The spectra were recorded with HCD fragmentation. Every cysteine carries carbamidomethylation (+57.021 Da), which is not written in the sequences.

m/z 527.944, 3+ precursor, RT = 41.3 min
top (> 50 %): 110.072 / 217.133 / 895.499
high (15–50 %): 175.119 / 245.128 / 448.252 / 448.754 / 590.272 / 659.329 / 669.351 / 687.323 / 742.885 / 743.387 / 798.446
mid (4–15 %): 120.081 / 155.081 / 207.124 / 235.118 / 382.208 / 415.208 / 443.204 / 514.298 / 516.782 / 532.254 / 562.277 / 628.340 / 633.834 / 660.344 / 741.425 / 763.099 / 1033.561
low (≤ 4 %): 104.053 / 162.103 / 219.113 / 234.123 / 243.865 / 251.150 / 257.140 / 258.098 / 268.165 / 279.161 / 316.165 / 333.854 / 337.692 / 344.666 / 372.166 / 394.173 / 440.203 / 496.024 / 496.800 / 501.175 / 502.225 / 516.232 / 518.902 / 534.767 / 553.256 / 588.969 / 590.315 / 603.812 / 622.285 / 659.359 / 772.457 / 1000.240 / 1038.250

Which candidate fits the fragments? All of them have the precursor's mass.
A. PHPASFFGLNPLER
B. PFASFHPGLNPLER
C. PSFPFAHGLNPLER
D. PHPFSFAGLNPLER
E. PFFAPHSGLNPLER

Pick B, PFASFHPGLNPLER. Match counts for b and y ions: 9 for A, 16 for B, 7 for C, 8 for D and 9 for E.

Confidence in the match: firm
Fragment matches:
110.072: Imm-H
120.081: Imm-F
155.081: int PG
175.119: y1
207.124: int HP-CO
217.133: a2
219.113: int FA
235.118: int HP
245.128: b2
268.165: int PGL
316.165: b3
372.166: int SFH
382.208: int PGLN
443.204: int ASFH
448.252: y8(2+)
448.754: y8(2+)+i
514.298: y4
516.782: y9(2+)
532.254: b5-H2O
534.767: b10(2+)
590.315: y10(2+)
628.340: y5
633.834: y11(2+)
659.329: a6
660.344: y12-H2O(2+)
669.351: y12(2+)
687.323: b6
741.425: y6
742.885: y13(2+)
743.387: y13(2+)+i
798.446: y7
895.499: y8